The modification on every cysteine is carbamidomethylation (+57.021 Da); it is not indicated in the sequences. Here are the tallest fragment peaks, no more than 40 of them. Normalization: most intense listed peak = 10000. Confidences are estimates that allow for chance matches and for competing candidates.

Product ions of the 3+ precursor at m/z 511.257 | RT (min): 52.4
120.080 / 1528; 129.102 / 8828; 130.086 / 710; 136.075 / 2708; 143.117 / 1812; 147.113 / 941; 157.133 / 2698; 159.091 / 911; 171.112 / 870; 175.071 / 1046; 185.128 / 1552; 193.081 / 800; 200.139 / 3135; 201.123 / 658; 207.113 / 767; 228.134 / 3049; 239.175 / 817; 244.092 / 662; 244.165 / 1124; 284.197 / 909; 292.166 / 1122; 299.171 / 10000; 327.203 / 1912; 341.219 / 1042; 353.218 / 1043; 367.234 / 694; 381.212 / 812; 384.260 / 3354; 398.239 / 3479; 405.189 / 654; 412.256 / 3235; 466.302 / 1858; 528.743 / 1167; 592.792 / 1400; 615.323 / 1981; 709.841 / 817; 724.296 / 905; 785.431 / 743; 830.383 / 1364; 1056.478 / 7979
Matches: {"LAYKPEGYNYWK": 0.99}
Modified residues: none
Chemical formula: C75H102N16O19
Calculated mass: 1530.7507 Da
Explained intensity: 39%
Bond coverage: 6 of 11
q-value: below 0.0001
Taxon: Pisum sativum
Order not fixed by the main ion series: P5-E6, G7-W11
Peak labels:
120.080 / 1528 none; 129.102 / 8828 y(1)-H2O; 130.086 / 710 y(1)-NH3; 136.075 / 2708 immonium Y; 143.117 / 1812 none; 147.113 / 941 y(1); 157.133 / 2698 a(2); 159.091 / 911 immonium W; 171.112 / 870 none; 175.071 / 1046 none; 185.128 / 1552 b(2); 193.081 / 800 none; 200.139 / 3135 none; 201.123 / 658 none; 207.113 / 767 none; 228.134 / 3049 none; 239.175 / 817 none; 244.092 / 662 none; 244.165 / 1124 none; 284.197 / 909 none; 292.166 / 1122 none; 299.171 / 10000 none; 327.203 / 1912 none; 341.219 / 1042 none; 353.218 / 1043 none; 367.234 / 694 none; 381.212 / 812 none; 384.260 / 3354 none; 398.239 / 3479 none; 405.189 / 654 none; 412.256 / 3235 none; 466.302 / 1858 none; 528.743 / 1167 y(8)++; 592.792 / 1400 y(9)++; 615.323 / 1981 none; 709.841 / 817 y(11)++; 724.296 / 905 internal PEGYNY; 785.431 / 743 none; 830.383 / 1364 y(6); 1056.478 / 7979 y(8)

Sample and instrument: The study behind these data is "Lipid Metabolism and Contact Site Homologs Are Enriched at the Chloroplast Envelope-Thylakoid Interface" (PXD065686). Sample: Lathyrus oleraceus. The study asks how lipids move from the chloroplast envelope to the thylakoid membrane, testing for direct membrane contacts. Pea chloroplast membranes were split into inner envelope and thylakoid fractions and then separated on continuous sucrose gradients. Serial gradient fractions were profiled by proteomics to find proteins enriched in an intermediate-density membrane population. Experimental condition: material: chloroplast membrane fraction; extract: sucrose gradient membrane fraction, in-gel tryptic digest. Enzyme used for proteolysis: trypsin. Tandem mass spectra were obtained on Orbitrap Eclipse.